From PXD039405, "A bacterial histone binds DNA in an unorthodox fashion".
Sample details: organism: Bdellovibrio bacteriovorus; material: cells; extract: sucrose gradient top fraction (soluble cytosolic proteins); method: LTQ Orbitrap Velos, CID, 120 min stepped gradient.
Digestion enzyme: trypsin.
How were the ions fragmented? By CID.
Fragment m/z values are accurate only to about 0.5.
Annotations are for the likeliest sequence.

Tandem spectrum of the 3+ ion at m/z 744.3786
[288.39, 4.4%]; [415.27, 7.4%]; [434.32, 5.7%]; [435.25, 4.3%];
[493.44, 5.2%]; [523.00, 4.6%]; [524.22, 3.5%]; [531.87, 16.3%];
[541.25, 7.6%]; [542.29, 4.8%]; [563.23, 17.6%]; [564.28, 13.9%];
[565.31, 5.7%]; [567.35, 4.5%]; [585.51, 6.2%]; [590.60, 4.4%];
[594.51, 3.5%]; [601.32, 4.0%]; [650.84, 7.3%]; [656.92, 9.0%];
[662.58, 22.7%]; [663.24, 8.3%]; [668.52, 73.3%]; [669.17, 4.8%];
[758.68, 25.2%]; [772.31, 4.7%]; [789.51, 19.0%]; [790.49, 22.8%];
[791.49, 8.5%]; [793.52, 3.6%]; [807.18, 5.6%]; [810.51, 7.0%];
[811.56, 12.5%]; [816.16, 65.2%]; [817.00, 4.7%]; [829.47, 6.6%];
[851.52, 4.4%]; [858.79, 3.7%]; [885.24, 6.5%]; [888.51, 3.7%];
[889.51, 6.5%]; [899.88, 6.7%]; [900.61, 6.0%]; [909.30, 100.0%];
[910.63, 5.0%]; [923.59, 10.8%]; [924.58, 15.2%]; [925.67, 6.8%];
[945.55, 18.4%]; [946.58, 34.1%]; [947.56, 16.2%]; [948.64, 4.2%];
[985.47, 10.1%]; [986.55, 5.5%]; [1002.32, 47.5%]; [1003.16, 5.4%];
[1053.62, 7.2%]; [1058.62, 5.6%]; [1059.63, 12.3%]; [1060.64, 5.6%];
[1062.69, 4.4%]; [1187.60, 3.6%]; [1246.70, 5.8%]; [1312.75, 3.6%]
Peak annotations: y(2) = 288.39, b(3) = 415.27, b(7)^2 = 493.44, y(9)^2 = 531.87, b(9)^2 = 585.51, b(4) = 601.32, y(16)-H2O^3 = 662.58, y(16)^3 = 668.52, y(13)^2 = 758.68, b(12)^2 = 772.31, b(6)-H2O = 811.56, y(14)^2 = 816.16, b(6) = 829.47, y(15)^2 = 909.30, b(7) = 985.47, b(7) 13C = 986.55, y(16)^2 = 1002.32, y(17)^2 = 1058.62, y(9) = 1062.69, y(11) = 1246.70
Putative peptide: DIWWDIRPSPNYGTLEIR
Estimated probability: 99%
Mass error: -1.4 ppm
Backbone bonds with an ion: 10 of 17
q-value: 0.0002
Protein match: Putative glutamate--cysteine ligase 2 (Bd2263, Q6MKW4)
Taxon: Bdellovibrio bacteriovorus
Observed mass: 2230.114 Da